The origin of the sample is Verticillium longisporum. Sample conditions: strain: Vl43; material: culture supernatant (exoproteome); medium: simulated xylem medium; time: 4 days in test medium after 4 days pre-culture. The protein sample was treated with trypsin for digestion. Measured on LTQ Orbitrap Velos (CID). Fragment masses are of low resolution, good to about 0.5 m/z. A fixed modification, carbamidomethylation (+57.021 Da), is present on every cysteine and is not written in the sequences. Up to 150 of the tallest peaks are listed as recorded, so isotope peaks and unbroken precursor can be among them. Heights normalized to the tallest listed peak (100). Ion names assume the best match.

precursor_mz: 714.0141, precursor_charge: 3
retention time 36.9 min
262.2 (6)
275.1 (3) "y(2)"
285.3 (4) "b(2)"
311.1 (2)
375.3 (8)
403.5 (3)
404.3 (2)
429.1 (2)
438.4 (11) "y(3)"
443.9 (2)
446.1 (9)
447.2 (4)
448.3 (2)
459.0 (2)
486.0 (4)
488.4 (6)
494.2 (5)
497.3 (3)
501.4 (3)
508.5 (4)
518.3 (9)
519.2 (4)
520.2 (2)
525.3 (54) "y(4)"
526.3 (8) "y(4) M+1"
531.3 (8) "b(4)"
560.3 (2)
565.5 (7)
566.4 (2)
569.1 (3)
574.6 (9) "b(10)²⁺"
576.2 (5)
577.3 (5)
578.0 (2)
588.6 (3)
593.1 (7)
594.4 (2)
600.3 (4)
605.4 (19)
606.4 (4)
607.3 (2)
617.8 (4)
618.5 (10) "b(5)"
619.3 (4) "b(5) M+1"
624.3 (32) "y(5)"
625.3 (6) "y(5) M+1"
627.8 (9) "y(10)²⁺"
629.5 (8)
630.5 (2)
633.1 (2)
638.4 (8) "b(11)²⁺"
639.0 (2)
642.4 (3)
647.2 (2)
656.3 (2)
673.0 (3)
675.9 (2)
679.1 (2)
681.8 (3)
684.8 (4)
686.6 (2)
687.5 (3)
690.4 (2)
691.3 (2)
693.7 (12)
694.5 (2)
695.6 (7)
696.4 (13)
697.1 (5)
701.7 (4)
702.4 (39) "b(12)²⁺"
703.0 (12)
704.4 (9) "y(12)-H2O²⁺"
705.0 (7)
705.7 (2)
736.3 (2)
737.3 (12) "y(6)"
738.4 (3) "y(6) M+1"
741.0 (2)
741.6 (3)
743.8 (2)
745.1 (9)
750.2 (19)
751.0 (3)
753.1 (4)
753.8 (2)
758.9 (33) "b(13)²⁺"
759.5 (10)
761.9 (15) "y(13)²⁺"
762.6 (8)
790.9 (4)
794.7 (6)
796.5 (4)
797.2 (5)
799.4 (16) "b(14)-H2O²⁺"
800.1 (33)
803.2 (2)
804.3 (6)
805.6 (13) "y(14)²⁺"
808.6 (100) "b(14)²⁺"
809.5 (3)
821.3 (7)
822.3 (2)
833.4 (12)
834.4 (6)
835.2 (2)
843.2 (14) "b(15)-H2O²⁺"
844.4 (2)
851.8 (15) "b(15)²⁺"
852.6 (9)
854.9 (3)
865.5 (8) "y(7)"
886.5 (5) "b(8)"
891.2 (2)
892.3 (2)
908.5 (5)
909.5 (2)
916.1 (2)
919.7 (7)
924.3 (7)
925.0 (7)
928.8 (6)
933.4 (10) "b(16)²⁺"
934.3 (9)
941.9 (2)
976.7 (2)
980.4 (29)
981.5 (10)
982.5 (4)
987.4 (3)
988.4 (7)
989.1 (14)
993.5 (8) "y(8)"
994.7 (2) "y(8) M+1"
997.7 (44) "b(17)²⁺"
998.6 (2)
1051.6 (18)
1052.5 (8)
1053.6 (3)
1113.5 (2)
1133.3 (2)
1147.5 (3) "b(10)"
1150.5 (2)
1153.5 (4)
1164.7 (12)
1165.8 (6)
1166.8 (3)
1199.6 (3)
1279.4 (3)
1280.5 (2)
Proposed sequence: FHFVSPGNTCQQIVSYQK [very high, 99%]
PTMs: only the fixed ones
Formula: C96H142N26O28S
Mass error: -0.1 ppm
Explained intensity: 45%
Backbone bonds with an ion: 12 of 17
Order not fixed by the main ion series: F1-H2, F3-V4, P6-N8, T9-C10